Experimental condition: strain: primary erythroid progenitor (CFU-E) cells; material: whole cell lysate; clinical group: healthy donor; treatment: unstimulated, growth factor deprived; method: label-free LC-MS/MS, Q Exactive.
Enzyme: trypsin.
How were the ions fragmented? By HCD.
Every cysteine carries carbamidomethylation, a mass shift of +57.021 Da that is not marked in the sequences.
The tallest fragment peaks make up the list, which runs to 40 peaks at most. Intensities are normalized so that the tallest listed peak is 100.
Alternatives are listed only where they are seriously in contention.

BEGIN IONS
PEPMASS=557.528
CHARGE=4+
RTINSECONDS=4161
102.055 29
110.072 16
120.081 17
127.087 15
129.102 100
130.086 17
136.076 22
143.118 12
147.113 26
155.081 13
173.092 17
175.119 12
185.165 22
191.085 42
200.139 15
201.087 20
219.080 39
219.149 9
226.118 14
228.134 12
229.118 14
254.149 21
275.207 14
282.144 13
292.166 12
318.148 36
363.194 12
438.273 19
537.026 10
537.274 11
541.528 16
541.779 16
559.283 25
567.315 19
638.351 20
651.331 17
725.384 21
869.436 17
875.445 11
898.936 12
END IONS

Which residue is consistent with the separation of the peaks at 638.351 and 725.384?
The spacing of 87.033 matches serine (S), whose residue mass is 87.032.

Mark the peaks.
m/z 129.102: y1-H2O
m/z 191.085: a2
m/z 219.080: b2
m/z 318.148: b3
m/z 102.055: immonium E
m/z 147.113: y1
m/z 136.076: immonium Y
m/z 254.149: b3-CH4SO
m/z 725.384: y6
m/z 638.351: y5
m/z 438.273: y3
m/z 567.315: y4
m/z 869.436: y8
m/z 130.086: y1-NH3
m/z 541.528: parent-CH4SO++++
m/z 541.779: parent-CH4SO++++ isotope
m/z 275.207: y2
m/z 155.081: b2-CH4SO
m/z 898.936: y16++
m/z 363.194: y6++

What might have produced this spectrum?
1) M(+15.99)AVLNEQVKEAEGSSAEYKK (0.99)

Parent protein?
Nuclear autoantigenic sperm protein (NASP, P49321), residues 618 to 637.

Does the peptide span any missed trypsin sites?
2 missed: after K9 and K19.

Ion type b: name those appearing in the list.
b2 and b3.